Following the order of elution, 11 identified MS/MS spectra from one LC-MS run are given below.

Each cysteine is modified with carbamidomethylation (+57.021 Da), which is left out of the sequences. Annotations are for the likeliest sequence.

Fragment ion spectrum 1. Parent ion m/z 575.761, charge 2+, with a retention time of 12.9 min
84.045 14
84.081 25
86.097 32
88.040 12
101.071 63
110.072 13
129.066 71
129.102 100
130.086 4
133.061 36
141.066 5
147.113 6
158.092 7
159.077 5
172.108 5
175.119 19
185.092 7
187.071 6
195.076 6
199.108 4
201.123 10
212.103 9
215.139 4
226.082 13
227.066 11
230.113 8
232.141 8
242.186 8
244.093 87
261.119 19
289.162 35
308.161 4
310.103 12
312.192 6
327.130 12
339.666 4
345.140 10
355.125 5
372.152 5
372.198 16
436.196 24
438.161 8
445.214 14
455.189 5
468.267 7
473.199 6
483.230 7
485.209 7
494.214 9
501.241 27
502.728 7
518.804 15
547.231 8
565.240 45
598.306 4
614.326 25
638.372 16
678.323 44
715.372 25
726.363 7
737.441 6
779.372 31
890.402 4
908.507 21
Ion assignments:
  84.05 immonium E-H2O
  86.10 immonium L/I
  88.04 immonium D
  101.07 a2
  129.07 b2
  158.09 y1-NH3
  159.08 AD-CO internal
  175.12 y1
  187.07 AD internal
  212.10 QT-H2O internal
  215.14 TL internal
  226.08 b3-H2O
  230.11 QT internal
  232.14 y2
  244.09 b3
  289.16 y3
  327.13 DQT-H2O internal
  339.67 y6++
  345.14 DQT internal
  355.13 b4-NH3
  372.15 b4
  372.20 y4-CH4SO
  436.20 y4
  445.21 y8-H2O++
  455.19 b5-H2O
  473.20 b5
  501.24 y5-CH4SO
  502.73 y9-H2O++
  547.23 y5-H2O
  565.24 y5
  614.33 y6-CH4SO
  678.32 y6
  715.37 y7-CH4SO
  779.37 y7
  890.40 y8-NH3
Rank 1: GADQTLEM[+15.9949]GGR
Reliability: very strong
Mods: oxidation on M8
Residues whose order the peaks leave open: G1-A2

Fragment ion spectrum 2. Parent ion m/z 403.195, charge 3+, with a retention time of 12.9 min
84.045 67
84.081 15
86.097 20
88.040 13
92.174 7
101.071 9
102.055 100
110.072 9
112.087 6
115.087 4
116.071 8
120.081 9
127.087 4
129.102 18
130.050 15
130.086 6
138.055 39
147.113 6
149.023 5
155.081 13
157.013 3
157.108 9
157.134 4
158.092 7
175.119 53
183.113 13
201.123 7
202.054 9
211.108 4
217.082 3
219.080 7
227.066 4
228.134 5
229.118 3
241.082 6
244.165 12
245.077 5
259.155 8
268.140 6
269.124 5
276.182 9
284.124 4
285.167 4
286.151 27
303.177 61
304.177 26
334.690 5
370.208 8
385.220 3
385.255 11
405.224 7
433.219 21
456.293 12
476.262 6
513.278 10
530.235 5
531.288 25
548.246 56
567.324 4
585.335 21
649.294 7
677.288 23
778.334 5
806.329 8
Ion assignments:
  84.05 immonium E-H2O
  88.04 immonium D
  101.07 immonium Q
  102.06 immonium E
  112.09 immonium R-NH3
  120.08 immonium F
  157.11 y1-H2O
  158.09 y1-NH3
  175.12 y1
  276.18 a2
  285.17 y2-H2O
  286.15 y2-NH3
  303.18 y2
  304.18 b2
  385.22 y3-NH3
  405.22 a3
  433.22 b3
  513.28 y4-H2O
  530.24 b4-H2O
  531.29 y4
  548.25 b4
  649.29 a5
  677.29 b5
  778.33 a6
  806.33 b6
Rank 1: RFEDEEVQR
Reliability: very strong
Mods: none
Residues whose order the peaks leave open: R1-F2

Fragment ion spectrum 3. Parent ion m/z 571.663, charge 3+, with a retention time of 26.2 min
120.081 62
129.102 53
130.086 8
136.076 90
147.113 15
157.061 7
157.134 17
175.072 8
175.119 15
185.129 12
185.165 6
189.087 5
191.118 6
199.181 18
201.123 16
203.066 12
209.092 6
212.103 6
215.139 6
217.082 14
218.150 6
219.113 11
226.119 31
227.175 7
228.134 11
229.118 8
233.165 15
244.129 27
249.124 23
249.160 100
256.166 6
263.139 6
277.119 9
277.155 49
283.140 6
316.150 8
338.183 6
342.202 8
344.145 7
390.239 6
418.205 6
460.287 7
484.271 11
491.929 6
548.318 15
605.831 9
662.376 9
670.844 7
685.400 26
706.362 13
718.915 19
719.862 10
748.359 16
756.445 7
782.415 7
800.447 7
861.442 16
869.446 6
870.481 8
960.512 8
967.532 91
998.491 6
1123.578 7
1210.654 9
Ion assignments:
  136.08 immonium Y
  175.12 y1
  199.18 LI-CO internal
  201.12 ID-CO internal
  212.10 PN internal
  226.12 PQ internal
  227.18 LI internal
  229.12 ID internal
  244.13 DK internal
  249.16 a2
  277.16 b2
  283.14 PNA internal
  342.20 LID internal
  390.24 b3
  460.29 y4
  484.27 y9++
  548.32 y10++
  605.83 y11++
  662.38 y12++
  685.40 y6
  718.92 y13++
  800.45 y14++
  870.48 y8
  967.53 y9
  1210.65 y11
Rank 1: IYLIDKPNAPQSVVR
Reliability: very strong
Mods: none
Residues whose order the peaks leave open: N8-A9, P10-Q11, S12-V14
Apparently also in the isolation window: FESEVYVLSKDEGGR, 3+, precursor 572.28. Ions: b2 277.12, y4 418.21, y7 748.36, y8 861.44, y9 960.51, y10 1123.58

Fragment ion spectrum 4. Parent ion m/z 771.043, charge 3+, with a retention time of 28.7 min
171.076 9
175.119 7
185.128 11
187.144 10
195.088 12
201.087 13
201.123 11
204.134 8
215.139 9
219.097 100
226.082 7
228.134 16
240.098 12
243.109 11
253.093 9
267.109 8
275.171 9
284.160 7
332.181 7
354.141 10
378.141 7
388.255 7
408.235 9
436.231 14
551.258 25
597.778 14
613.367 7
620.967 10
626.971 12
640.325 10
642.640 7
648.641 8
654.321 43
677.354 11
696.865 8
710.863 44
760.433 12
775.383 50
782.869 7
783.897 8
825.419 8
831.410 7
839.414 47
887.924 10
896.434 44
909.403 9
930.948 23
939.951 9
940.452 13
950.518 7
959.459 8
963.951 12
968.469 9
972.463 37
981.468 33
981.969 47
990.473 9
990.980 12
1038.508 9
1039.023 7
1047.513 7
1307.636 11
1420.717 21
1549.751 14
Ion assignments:
  185.13 LA internal
  187.14 TL-CO internal
  201.09 y2-H2O
  215.14 TL internal
  219.10 y2
  228.13 b2
  243.11 QN internal
  253.09 HD internal
  332.18 y3
  408.24 a4
  436.23 b4
  551.26 b5
  597.78 b11++
  654.32 b12++
  710.86 b13++
  775.38 b14++
  839.41 b15++
  887.92 b16-NH3++
  896.43 b16++
  909.40 b9
  930.95 b17-H2O++
  939.95 b17++
  940.45 b17++ 13C
  981.47 b18-H2O++
  981.97 b18-NH3++
  990.47 b18++
  990.98 b18++ 13C
  1038.51 b19-NH3++
  1307.64 b12
  1420.72 b13
  1549.75 b14
Rank 1: LNAHDGSVDRELLEQNSTLAE
Reliability: very strong
Mods: none
Residues whose order the peaks leave open: L1-N2, A3-H4, G6-D9, R10-E11, A20-E21

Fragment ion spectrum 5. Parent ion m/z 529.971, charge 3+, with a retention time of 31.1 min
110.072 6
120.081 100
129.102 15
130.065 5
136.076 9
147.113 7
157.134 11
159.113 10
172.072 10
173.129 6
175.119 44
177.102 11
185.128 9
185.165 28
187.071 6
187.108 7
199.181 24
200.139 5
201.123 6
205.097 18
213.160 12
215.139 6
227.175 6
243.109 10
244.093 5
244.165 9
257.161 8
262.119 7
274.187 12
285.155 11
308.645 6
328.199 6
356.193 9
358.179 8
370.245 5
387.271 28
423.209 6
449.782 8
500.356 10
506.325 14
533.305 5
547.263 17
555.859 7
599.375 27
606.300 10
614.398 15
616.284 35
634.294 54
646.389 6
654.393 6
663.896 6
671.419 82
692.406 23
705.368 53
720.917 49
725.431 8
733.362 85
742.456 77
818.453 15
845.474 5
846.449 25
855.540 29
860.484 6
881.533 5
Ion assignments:
  120.08 immonium F
  157.13 LA-CO internal
  159.11 SV-CO internal
  172.07 GN internal
  175.12 y1
  177.10 FG-CO internal
  185.13 LA internal
  185.17 VL-CO internal
  187.07 GE internal
  187.11 SV internal
  199.18 II-CO internal
  205.10 FG internal
  213.16 VL internal
  227.18 II internal
  243.11 AGN internal
  244.09 GGE internal
  257.16 y2-NH3
  262.12 FGG internal
  274.19 y2
  285.16 GNI internal
  308.65 b6-H2O++
  356.19 LAGN internal
  358.18 b7-H2O++
  370.25 y3-NH3
  387.27 y3
  500.36 y4
  547.26 b5
  606.30 a6
  614.40 y5
  616.28 b6-H2O
  634.29 b6
  654.39 y6-NH3
  671.42 y6
  705.37 a7
  725.43 y7-NH3
  733.36 b7
  742.46 y7
  818.45 a8
  846.45 b8
  855.54 y8
Rank 1: RFGGESVLAGNIIVR
Reliability: very strong
Mods: none
Residues whose order the peaks leave open: R1-E5

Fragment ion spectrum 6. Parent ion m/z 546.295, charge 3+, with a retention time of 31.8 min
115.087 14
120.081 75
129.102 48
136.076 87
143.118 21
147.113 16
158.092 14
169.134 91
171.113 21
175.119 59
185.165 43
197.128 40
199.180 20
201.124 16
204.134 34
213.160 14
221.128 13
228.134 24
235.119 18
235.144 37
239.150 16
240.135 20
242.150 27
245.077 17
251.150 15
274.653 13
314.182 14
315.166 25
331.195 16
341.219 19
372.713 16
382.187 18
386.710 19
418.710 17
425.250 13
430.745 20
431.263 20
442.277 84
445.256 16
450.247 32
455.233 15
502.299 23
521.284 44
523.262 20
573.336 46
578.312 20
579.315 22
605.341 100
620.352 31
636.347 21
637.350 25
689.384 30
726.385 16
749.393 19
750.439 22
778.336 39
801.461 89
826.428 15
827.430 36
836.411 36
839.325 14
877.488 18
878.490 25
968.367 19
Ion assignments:
  120.08 immonium F
  136.08 immonium Y
  158.09 y1-NH3
  175.12 y1
  382.19 b3
  418.71 b7++
  425.25 y4-NH3
  442.28 y4
  445.26 HPPL internal
  455.23 PPLM[+15.9949] internal
  605.34 y5
  689.38 b6
  801.46 y7
  836.41 b7
Rank 1: FPHPPLM[+15.9949]PVYPVAR
Reliability: strong
Mods: oxidation on M7
Residues whose order the peaks leave open: F1-H3, P4-L6, P8-V9, P11-A13

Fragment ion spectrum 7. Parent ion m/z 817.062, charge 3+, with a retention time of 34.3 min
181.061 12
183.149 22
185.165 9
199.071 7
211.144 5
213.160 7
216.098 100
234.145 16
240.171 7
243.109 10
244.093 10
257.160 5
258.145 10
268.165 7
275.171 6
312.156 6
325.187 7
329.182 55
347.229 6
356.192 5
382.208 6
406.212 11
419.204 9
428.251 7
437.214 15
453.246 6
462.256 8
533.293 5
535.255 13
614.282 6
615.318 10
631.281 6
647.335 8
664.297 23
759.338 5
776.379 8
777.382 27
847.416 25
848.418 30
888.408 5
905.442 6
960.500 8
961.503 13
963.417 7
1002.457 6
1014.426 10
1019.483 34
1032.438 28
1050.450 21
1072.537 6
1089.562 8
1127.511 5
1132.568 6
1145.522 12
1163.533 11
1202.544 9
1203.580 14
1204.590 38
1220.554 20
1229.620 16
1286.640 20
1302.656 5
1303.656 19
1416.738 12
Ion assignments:
  257.16 y2-H2O
  258.15 y2-NH3
  268.17 IGP internal
  275.17 y2
  325.19 PIN internal
  356.19 INQ internal
  382.21 GPIN internal
  406.21 y3
  419.20 b4-H2O
  437.21 b4
  453.25 PINQ internal
  535.26 y4
  615.32 y10++
  631.28 b6-H2O
  664.30 y5
  759.34 b7-H2O
  777.38 y6
  888.41 y7-NH3
  905.44 y7
  963.42 b9
  1002.46 y8-NH3
  1019.48 y8
  1032.44 b10-H2O
  1050.45 b10
  1132.57 y9
  1145.52 b11-H2O
  1163.53 b11
  1202.54 b12-H2O
  1220.55 b12
  1229.62 y10
  1286.64 y11
Rank 1: EGIHPDQEGSIGPINQIEEMQK
Reliability: very strong
Mods: none
Residues whose order the peaks leave open: E1-H4, P5-G9, Q21-K22
Apparently also in the isolation window: SQLVDQIAENADISK, 2+, precursor 815.92. Ions: b2 216.10, y2 234.15, b3 329.18, y3 347.23, b4 428.25, y4 462.26, y5 533.29, y6 647.34, y7 776.38, y8 847.42, y9 960.50, y11 1203.58, y12 1302.66

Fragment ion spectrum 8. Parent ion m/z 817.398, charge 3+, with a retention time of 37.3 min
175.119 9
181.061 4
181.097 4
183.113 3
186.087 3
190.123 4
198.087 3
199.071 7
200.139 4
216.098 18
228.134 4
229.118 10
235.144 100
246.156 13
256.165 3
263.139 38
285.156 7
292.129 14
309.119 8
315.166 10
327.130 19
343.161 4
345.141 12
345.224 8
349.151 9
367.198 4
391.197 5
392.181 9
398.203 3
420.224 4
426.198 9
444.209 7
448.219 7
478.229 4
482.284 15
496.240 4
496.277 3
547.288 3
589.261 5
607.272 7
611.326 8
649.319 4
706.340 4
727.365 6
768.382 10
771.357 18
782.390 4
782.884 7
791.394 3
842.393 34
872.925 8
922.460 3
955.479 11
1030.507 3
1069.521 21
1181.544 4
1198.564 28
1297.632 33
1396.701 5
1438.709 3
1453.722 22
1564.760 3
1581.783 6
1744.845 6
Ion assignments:
  175.12 y1
  186.09 QG internal
  198.09 SQ-H2O internal
  200.14 QV-CO internal
  216.10 SQ internal
  228.13 QV internal
  229.12 VE internal
  235.14 a2
  246.16 y2
  256.17 GVV internal
  263.14 b2
  285.16 QGV internal
  292.13 YQ internal
  315.17 SQV internal
  327.13 ESQ-H2O internal
  343.16 VEN internal
  345.14 ESQ internal
  345.22 y3
  349.15 YQG internal
  391.20 QVY internal
  392.18 b3
  444.21 VESQ internal
  448.22 VYQG internal
  478.23 SQVY internal
  482.28 y4
  589.26 b5-H2O
  607.27 b5
  611.33 y5
  649.32 y11++
  706.34 b6
  727.37 y13++
  771.36 y6
  782.39 y14-H2O++
  782.88 y14-NH3++
  791.39 y14++
  842.39 y7
  872.93 y15++
  922.46 y16++
  955.48 y8
  1069.52 y9
  1181.54 y10-NH3
  1198.56 y10
  1297.63 y11
  1396.70 y12
  1453.72 y13
  1564.76 y14-NH3
  1581.78 y14
  1744.85 y15
Rank 1: YVESQVYQGVVENLACEHVAR
Reliability: very strong
Mods: only the fixed ones
Residues whose order the peaks leave open: Y1-V2, S4-Q5

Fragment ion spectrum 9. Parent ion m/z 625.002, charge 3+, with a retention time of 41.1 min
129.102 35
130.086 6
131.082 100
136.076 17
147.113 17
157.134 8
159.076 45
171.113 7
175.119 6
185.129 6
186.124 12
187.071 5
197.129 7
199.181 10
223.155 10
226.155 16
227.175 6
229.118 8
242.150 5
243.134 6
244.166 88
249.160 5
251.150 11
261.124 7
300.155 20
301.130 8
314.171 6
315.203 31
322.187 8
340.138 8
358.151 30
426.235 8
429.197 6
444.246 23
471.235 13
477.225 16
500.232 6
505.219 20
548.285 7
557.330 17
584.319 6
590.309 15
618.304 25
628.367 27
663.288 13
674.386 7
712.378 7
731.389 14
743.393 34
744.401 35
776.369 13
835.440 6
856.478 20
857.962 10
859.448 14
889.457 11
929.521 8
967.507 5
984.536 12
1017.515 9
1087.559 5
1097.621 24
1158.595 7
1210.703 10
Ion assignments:
  129.10 y1-H2O
  130.09 y1-NH3
  131.08 a2
  136.08 immonium Y
  147.11 y1
  157.13 AI-CO internal
  159.08 b2
  185.13 AI internal
  187.07 DA internal
  199.18 II-CO internal
  223.16 HI-CO internal
  226.16 y2-H2O
  227.18 II internal
  229.12 LD internal
  242.15 IQ internal
  243.13 IE internal
  244.17 y2
  251.15 HI internal
  300.16 LDA internal
  301.13 YH internal
  314.17 AIE internal
  315.20 y3
  358.15 GYH internal
  426.24 y4-H2O
  429.20 DAIE internal
  444.25 y4
  471.24 GYHI internal
  505.22 FGYH internal
  557.33 y5
  628.37 y6
  663.29 b6
  674.39 y12++
  743.39 y7
  776.37 b7
  856.48 y8
  857.96 y15++
  889.46 b8
  967.51 y9-NH3
  984.54 y9
  1017.52 b9
  1097.62 y10
  1210.70 y11
Rank 1: SAFGYHIIQLDAIEAPK
Reliability: very strong
Mods: none
Residues whose order the peaks leave open: S1-A2, F3-Y5

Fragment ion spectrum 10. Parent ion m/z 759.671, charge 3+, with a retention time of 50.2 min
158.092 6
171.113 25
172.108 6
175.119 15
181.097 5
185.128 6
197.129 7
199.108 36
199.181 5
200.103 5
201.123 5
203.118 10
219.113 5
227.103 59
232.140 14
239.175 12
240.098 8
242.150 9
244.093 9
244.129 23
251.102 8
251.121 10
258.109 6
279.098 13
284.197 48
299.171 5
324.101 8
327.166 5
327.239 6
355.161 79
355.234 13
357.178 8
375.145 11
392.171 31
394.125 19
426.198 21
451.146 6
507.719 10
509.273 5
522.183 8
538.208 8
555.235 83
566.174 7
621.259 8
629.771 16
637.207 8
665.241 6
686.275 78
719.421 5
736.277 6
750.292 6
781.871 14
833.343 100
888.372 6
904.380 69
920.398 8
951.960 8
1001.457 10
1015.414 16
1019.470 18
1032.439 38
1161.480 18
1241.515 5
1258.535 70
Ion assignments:
  158.09 y1-NH3
  171.11 b2
  172.11 QA-CO internal
  175.12 y1
  185.13 LA internal
  197.13 VP internal
  199.11 PE-CO internal
  200.10 QA internal
  219.11 AF internal
  227.10 PE internal
  232.14 y2
  240.10 EQ-H2O internal
  242.15 LAG internal
  244.09 AGD internal
  251.10 DY-CO internal
  258.11 EQ internal
  279.10 DY internal
  284.20 b3
  324.10 YC internal
  327.24 a4
  355.16 PEQ internal
  355.23 b4
  357.18 LAGD internal
  375.15 y3-NH3
  392.17 y3
  394.13 DYD internal
  426.20 PEQA internal
  451.15 GDYD internal
  509.27 b6-H2O
  538.21 y4-NH3
  555.24 y4
  621.26 y10-NH3++
  629.77 y10++
  686.28 y5
  833.34 y6
  904.38 y7
  920.40 b9
  1001.46 b10-H2O
  1015.41 y8-NH3
  1019.47 b10
  1032.44 y8
  1161.48 y9
  1241.52 y10-NH3
  1258.54 y10
Rank 1: GLLAGDYDDVPEQAFMYCGR
Reliability: very strong
Mods: only the fixed ones
Residues whose order the peaks leave open: G1-L2, G5-D9

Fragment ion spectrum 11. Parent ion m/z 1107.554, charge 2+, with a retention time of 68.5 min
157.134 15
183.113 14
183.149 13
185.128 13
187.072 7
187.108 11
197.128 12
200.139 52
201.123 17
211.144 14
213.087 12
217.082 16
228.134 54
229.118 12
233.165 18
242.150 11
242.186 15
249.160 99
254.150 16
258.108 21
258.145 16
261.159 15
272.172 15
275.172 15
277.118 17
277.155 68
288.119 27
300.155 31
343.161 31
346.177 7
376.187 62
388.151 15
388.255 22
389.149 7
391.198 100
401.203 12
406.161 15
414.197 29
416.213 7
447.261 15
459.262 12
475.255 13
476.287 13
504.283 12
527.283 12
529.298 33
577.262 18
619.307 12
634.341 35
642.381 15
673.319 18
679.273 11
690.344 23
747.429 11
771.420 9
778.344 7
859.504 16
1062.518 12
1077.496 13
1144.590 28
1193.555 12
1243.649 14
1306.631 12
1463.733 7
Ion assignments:
  201.12 y2-H2O
  249.16 a2
  277.16 b2
  288.12 SEA internal
  300.16 IDA internal
  343.16 NID internal
  388.15 EFE-H2O internal
  389.15 MQE internal
  391.20 b3
  401.20 y4-H2O
  406.16 EFE internal
  414.20 NIDA internal
  416.21 KSEA internal
  476.29 a4
  504.28 b4
  619.31 b5
  634.34 y6
  673.32 b6-NH3
  690.34 b6
  747.43 y7
  1062.52 b9
Rank 1: YINIDALMQEFELKSEALS
Reliability: strong
Mods: none
Residues whose order the peaks leave open: Y1-I2, L7-Q9, E10-E12, K14-S19

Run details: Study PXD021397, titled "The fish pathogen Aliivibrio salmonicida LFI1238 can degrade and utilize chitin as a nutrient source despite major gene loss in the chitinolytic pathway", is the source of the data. Sampled organism(s): Aliivibrio salmonicida LFI1238. The sample: strain: LFI1238; medium: minimal medium with 1% beta-chitin as sole carbon source; time: mid-exponential phase. The peptides result from digestion with trypsin. Instrument: Q Exactive, HCD.